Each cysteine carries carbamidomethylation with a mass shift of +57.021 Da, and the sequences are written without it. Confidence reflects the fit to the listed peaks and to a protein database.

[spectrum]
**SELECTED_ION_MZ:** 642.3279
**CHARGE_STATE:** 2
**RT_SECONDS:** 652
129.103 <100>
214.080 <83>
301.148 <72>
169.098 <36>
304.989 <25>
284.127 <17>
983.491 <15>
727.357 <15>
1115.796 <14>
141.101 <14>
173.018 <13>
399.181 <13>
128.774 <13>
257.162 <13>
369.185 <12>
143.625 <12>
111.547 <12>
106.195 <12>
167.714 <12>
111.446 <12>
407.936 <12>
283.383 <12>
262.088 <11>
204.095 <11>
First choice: KQFGGHAEKPAN (very likely)
Mass error: -0.5 ppm
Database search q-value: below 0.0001
Taxon: Mycobacterium tuberculosis
Residues the ladder does not order: K1-Q2, F3-K9, A11-N12
Fragment matches:
* 301.15 = y3
* 284.13 = y3-NH3
* 983.49 = b9
* 399.18 = internal FGGH
* 257.16 = b2
* 204.10 = y2

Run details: Source organism: Mycobacterium tuberculosis. Recorded for this sample: material: cells; medium: Middlebrook 7H9 with OADC; extract: whole-cell lysate, in-gel trypsin digest. Enzymatic digestion was performed using trypsin. MS used: Q Exactive.